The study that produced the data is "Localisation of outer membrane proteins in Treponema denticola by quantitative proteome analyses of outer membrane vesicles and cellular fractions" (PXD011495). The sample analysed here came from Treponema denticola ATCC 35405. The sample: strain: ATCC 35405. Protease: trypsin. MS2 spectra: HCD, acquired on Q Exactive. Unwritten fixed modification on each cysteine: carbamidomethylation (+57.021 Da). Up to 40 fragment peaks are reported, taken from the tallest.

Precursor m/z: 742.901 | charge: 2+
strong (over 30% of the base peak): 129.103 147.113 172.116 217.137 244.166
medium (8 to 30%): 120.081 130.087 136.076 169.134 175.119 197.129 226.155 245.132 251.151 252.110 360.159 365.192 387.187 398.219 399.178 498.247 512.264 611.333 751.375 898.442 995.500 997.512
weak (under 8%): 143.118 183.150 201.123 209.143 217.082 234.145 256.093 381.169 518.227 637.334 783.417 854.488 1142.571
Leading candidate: MIDTGILHNFVPK, 0.99
Modified residues: none
Molecular formula: C68H109N17O18S
Calculated mass: 1483.7857 Da
Intensity explained: 70%
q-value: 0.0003
Protein: Lipoprotein (TDE_0186, Q73RA5)
Protein positions: 129-141
Annotated peaks:
mz,ion
120.081,imm F
129.103,y_1-H2O+
130.087,y_1-NH3+
147.113,y_1+
169.134,internal-VP-CO
197.129,internal-VP
217.082,internal-DT
217.137,a_2+
226.155,y_2-H2O+
244.166,y_2+
245.132,b_2+
251.151,internal-LH
252.110,internal-HN
360.159,b_3+
365.192,internal-LHN
387.187,internal-IDTG
399.178,internal-HNF
498.247,internal-HNFV
512.264,internal-LHNF
518.227,b_5+
854.488,y_7+
995.500,b_9+
1142.571,b_10+